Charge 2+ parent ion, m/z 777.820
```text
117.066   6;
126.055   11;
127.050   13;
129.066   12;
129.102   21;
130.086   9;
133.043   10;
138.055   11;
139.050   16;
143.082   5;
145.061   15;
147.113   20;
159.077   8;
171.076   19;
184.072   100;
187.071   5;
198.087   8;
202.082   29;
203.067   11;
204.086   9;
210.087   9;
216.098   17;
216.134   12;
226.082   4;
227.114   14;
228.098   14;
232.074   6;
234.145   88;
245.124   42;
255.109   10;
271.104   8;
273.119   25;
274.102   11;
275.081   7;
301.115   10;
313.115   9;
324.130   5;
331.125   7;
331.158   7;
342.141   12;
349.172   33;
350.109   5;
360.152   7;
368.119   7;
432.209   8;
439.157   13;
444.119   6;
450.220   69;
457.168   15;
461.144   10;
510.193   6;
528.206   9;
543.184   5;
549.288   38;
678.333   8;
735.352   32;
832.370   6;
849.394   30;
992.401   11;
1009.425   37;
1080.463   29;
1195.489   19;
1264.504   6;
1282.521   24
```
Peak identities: 147.113 -> y1 +K, 234.145 -> y2 +S, 349.172 -> y3 +D, 450.220 -> y4 +T, 549.288 -> y5 +V, 678.333 -> y6 +E, 735.352 -> y7 +G, 849.394 -> y8 +N, 1009.425 -> y9 +C(cam), 1080.463 -> y10 +A, 1195.489 -> y11 +D, 1282.521 -> y12 +S, 145.061 -> b2 +GS, 202.082 -> b3 +G, 273.119 -> b4 +A, 360.152 -> b5 +S, 129.102 -> y1-H2O, 130.086 -> y1-NH3, 216.134 -> y2-H2O, 331.158 -> y3-H2O, 432.209 -> y4-H2O, 832.370 -> y8-NH3, 992.401 -> y9-NH3, 1264.504 -> y12-H2O, 127.050 -> b2-H2O, 184.072 -> b3-H2O, 255.109 -> b4-H2O, 342.141 -> b5-H2O, 457.168 -> b6-H2O, 528.206 -> b7-H2O, 117.066 -> a2, 245.124 -> a4, 129.066 -> GA internal, 159.077 -> AS internal, 187.071 -> DA internal, 198.087 -> SGA-H2O internal, 203.067 -> SD internal, 216.098 -> SGA internal, 232.074 -> AC(cam) internal, 274.102 -> ASD internal, 275.081 -> C(cam)N internal, 301.115 -> NGE internal, 331.125 -> GASD internal, 461.144 -> DAC(cam)N internal, 133.043 -> imm(C(cam))
Best candidate: GSGASDAC(cam)NGEVTDSK (prob. 99%)
Elemental formula: C58H95N19O29S; Monoisotopic mass: 1553.6264 Da; Residues the ladder does not order: G1-S2

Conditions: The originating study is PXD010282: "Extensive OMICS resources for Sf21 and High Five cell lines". The study's record names Spodoptera frugiperda and Trichoplusia ni. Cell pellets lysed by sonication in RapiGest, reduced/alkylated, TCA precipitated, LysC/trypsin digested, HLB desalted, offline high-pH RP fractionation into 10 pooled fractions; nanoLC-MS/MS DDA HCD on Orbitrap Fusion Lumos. Experimental condition: strain: Sf21; material: cells; extract: tryptic peptides, high pH reversed-phase prefractionated; method: MaxQuant Andromeda peak list, HCD FTMS. Protein cleavage by trypsin. Fragment m/z values are singly charged equivalents where a charge could be assigned, and as recorded otherwise.